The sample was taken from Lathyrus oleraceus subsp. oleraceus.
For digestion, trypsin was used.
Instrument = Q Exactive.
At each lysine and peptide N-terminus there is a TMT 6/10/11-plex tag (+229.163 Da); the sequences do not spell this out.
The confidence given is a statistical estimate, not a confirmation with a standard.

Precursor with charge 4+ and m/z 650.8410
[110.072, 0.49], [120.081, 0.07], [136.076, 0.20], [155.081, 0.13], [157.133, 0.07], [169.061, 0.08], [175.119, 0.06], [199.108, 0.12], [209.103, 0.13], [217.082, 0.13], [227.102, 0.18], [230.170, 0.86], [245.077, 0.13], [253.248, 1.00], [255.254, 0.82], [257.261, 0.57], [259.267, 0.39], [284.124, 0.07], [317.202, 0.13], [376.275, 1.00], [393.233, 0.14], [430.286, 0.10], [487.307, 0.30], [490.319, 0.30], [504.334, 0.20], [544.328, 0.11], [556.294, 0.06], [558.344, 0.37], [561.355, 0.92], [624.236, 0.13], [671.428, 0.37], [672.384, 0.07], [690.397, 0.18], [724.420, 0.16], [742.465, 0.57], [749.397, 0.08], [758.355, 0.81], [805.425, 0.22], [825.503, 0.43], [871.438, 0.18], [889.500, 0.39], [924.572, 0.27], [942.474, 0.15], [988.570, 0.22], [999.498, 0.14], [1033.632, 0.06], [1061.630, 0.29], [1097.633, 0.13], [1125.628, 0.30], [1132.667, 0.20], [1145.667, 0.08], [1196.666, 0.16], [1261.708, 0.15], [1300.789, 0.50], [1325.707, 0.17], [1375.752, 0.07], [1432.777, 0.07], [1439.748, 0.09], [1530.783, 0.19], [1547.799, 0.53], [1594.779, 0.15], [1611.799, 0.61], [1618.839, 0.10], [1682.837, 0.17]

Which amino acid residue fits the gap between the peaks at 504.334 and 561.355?
They sit 57.021 apart, and that matches glycine (G) (residue mass 57.021).

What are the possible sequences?
SLGALAM[Oxidation]VHAENGDAIDEGQK
Chance of being right: 0.99
Competing matches: n/a

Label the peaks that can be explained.
mz,ion
376.275,y1
561.355,y3
230.170,tag ion
1611.799,b14
742.465,b6
1547.799,b14-CH4SO
110.072,imm. H
825.503,b7-CH4SO
889.500,b7
558.344,b4
671.428,b5
1125.628,b9
487.307,b3
1061.630,b9-CH4SO
924.572,b8-CH4SO
805.425,y5
988.570,b8
1132.667,b10-CH4SO
504.334,y2
690.397,y4
1325.707,b11
1682.837,b15
1196.666,b10
1594.779,b14-NH3
1261.708,b11-CH4SO
245.077,int. DE
317.202,b1
209.103,int. HA
217.082,int. DE-CO
1097.633,a9
544.328,y3-NH3
1618.839,b15-CH4SO
430.286,b2
1439.748,b12
672.384,y4-H2O
1432.777,b13-CH4SO
1375.752,b12-CH4SO
Looks chimeric with: YYSDIAGPEYANK (3+, m/z 650.34): y2 490.319, b2 556.294, y4 724.420, b4 758.355, b5 871.438, b6 942.474, b7 999.498